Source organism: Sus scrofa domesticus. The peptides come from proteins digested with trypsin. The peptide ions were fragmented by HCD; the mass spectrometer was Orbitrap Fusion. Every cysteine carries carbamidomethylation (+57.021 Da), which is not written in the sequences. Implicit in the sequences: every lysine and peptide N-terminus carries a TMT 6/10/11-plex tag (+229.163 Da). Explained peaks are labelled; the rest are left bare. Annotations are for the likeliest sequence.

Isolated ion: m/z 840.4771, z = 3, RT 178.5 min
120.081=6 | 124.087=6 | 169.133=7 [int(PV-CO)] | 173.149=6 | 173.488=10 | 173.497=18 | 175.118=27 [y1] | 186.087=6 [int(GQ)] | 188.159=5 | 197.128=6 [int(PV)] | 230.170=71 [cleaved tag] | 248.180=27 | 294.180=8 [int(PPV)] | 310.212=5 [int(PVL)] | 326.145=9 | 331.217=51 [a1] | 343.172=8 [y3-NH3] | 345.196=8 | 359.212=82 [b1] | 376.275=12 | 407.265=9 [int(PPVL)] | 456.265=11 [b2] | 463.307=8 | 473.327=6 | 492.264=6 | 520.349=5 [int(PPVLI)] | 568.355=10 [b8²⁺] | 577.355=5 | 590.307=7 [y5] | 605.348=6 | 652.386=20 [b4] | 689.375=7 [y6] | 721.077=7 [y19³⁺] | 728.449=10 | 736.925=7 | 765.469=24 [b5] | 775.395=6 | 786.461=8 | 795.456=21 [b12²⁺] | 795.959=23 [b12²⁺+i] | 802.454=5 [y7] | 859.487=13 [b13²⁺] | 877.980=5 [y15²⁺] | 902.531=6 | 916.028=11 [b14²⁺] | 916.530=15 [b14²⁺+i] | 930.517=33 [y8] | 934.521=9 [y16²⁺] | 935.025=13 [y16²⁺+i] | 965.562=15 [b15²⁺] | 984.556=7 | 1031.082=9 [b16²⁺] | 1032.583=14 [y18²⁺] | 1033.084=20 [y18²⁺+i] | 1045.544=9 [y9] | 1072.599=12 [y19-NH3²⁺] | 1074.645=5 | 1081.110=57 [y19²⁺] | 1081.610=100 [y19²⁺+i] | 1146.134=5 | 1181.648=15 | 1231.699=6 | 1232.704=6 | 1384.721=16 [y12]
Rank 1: EPPVLITRPLEDQLVMVGQR
How sure: 99%
Runners-up: n/a
Modified residues: only the fixed ones; Chemical formula: C109[13C]4H192N29[15N]O32S; Calculated monoisotopic mass: 2518.4144 Da; Explained intensity: 78%; Backbone bonds with an ion: 12 of 19; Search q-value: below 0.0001; Measured neutral mass: 2518.409 Da